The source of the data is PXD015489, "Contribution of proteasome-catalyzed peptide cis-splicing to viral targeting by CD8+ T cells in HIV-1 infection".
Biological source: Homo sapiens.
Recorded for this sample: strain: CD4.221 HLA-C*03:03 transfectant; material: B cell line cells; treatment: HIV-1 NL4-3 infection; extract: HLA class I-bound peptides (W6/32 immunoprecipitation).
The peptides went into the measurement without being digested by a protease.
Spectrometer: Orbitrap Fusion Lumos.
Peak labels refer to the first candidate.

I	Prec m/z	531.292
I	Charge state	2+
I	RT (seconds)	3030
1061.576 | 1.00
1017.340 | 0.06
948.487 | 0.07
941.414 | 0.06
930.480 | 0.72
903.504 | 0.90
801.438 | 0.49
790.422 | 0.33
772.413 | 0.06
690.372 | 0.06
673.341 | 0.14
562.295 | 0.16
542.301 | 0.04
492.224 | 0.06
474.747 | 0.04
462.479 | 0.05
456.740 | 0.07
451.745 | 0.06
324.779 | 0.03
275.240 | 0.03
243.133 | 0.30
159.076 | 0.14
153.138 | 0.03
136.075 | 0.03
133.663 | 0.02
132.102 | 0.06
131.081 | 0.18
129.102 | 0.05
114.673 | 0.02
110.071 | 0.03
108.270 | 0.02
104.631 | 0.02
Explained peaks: 132.102: y1, 790.422: y6, 903.504: y7, 159.076: b2, 542.301: b5, 673.341: b6, 801.438: b7, 930.480: b8, 243.133: y2-H2O, 772.413: y6-H2O, 456.740: b8-H2O++, 131.081: a2, 1061.576: p
Candidate: SALNRMKEL [very strong]
Modifications: none | Formula: C44H80N14O14S | Monoisotopic mass: 1060.5699 Da | Matched intensity: 83% | Protein match: Aconitate hydratase, mitochondrial (ACO2, Q99798) | Species: Homo sapiens | Neutral mass: 1060.569 Da | Residues whose order the peaks leave open: S1-A2, N4-R5